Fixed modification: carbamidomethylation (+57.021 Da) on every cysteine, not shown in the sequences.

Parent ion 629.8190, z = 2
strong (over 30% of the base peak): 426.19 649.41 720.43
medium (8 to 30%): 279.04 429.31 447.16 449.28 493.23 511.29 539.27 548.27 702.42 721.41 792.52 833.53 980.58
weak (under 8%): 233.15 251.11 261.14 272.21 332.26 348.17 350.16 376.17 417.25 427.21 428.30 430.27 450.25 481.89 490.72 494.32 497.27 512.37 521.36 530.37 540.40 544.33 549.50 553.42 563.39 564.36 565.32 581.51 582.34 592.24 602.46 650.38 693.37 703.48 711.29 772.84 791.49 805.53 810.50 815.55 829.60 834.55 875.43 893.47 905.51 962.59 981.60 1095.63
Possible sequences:
* YDFLATVTSGGK (99%)
Elemental formula: C57H87N13O19
Calculated monoisotopic mass: 1257.6241 Da
Mass error: -0.5 ppm
Matched intensity: 77%
Bonds covered: 8 of 11
From protein: PDxFFG protein (mhp165, Q601N7)
Position in protein: 1224-1235
Protein's organism: Mesomycoplasma hyopneumoniae
Neutral mass: 1257.623 Da
Order taken from the database: S9-K12
Identified fragments: 251.11 -> a2; 279.04 -> b2; 348.17 -> y4; 426.19 -> b3; 427.21 -> b3+i; 449.28 -> y5; 450.25 -> y5+i; 511.29 -> a4; 521.36 -> b4-H2O; 530.37 -> y6-H2O; 539.27 -> b4; 540.40 -> b4+i; 548.27 -> y6 or y11^2; 582.34 -> a5; 592.24 -> b5-H2O; 649.41 -> y7; 650.38 -> y7+i; 693.37 -> b6-H2O; 702.42 -> y8-H2O; 711.29 -> b6; 720.43 -> y8; 721.41 -> y8+i; 792.52 -> b7-H2O; 810.50 -> b7; 815.55 -> y9-H2O; 833.53 -> y9; 834.55 -> y9+i; 893.47 -> b8-H2O; 962.59 -> y10-H2O; 980.58 -> y10; 981.60 -> y10+i; 1095.63 -> y11

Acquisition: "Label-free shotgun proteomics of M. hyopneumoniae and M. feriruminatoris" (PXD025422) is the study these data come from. Species listed for the study: Mesomycoplasma hyopneumoniae 232 and Mycoplasma feriruminatoris. Recorded for this sample: strain: 232; material: cells; medium: Hayflick medium without glucose with 0.5% sodium pyruvate; time: 48 h growth. The protease here was trypsin. Spectra were acquired by CID fragmentation; the instrument was LTQ Orbitrap Velos. Fragment masses are of low resolution, good to about 0.5 m/z.